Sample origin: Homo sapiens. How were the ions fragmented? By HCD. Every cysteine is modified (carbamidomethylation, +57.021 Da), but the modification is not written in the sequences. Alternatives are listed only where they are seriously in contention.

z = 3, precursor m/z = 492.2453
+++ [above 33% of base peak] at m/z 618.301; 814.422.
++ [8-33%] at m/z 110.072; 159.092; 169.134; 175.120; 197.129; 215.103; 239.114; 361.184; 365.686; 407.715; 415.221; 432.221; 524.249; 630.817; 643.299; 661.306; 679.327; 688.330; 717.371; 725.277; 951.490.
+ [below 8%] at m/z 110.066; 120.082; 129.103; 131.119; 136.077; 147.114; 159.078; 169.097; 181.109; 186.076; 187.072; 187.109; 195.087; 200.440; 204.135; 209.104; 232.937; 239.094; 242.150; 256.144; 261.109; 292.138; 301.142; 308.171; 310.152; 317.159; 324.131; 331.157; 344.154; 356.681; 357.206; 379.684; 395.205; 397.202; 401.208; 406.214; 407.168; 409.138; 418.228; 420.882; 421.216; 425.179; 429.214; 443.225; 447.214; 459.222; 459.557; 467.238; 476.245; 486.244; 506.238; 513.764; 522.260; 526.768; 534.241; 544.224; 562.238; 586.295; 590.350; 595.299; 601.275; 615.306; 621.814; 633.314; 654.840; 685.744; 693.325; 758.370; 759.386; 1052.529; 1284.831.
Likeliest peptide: VDAHTHPVWAGER (prob. 0.99)
Chemical formula: C65H95N21O19 | Theoretical neutral mass: 1473.7113 Da | Species: Homo sapiens | Order taken from the database: G11-E12
Labelled peaks: 175.12: y1 | 361.18: y3 | 432.22: y4 | 618.30: y5 | 717.37: y6 | 814.42: y7 | 407.72: y7^2+ | 951.49: y8 | 476.25: y8^2+ | 1052.53: y9 | 526.77: y9^2+ | 595.30: y10^2+ | 397.20: y10^3+ | 630.82: y11^2+ | 420.88: y11^3+ | 688.33: y12^2+ | 459.22: y12^3+ | 215.10: b2 | 524.25: b5 | 661.31: b6 | 331.16: b6^2+ | 379.68: b7^2+ | 429.21: b8^2+ | 522.26: b9^2+ | 344.15: y3-NH3 | 601.28: y5-NH3 | 301.14: y5-NH3^2+ | 467.24: y8-H2O^2+ | 621.81: y11-H2O^2+ | 679.33: y12-H2O^2+ | 506.24: b5-H2O | 643.30: b6-H2O | 187.11: a2 | 633.31: a6 | 486.24: precursor-H2O^3+ | 159.08: internal-DA-CO | 169.13: internal-PV-CO | 181.11: internal-AH-CO | 187.07: internal-DA | 197.13: internal-PV | 209.10: internal-AH | 239.11: internal-HT | 310.15: internal-AHT | 324.13: internal-DAH | 425.18: internal-DAHT | 447.21: internal-AHTH | 110.07: imm(H) | 159.09: imm(W) | 421.22: y11^3+ isotope | 459.56: y12^3+ isotope